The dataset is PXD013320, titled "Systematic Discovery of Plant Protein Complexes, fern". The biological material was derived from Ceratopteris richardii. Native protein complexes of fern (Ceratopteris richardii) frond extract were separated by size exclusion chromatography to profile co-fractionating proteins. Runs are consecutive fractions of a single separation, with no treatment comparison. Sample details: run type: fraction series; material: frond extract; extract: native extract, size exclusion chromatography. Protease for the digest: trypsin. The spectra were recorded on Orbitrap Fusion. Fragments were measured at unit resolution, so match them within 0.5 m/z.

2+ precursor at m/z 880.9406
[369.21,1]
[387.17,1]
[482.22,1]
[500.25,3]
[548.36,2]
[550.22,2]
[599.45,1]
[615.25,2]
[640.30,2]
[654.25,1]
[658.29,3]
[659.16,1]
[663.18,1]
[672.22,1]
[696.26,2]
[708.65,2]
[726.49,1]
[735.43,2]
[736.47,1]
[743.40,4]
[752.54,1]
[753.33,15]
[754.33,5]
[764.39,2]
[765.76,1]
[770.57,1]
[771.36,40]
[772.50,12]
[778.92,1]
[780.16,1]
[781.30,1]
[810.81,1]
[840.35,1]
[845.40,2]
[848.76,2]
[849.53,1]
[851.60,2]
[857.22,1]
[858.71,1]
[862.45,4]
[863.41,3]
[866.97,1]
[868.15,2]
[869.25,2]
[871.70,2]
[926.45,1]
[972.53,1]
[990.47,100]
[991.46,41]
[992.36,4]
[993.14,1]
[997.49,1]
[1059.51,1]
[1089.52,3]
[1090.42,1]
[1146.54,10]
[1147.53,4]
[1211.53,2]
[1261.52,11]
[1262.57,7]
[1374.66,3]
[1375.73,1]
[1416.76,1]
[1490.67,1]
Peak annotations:
500.25 → b5
550.22 → y4
615.25 → b6
735.43 → y13-H2O²⁺
743.40 → a8
753.33 → b8-H2O
771.36 → b8
772.50 → b8 M+1
990.47 → y8
991.46 → y8 M+1
1089.52 → y9
1090.42 → y9 M+1
1146.54 → y10
1147.53 → y10 M+1
1261.52 → y11
1262.57 → y11 M+1
1374.66 → y12
1375.73 → y12 M+1
Likeliest peptide: GDTLIDGVPETLDM(+15.99)LR, 99%
Precursor mass error: +0.2 ppm | Explained intensity: 77% | Backbone bonds with an ion: 6 of 15 | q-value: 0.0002 | Source protein: phosphoglycolate phosphatase (KP509_22G080300, A0A8T2S6Q7) | Protein positions: 92-107 | Observed mass: 1759.867 Da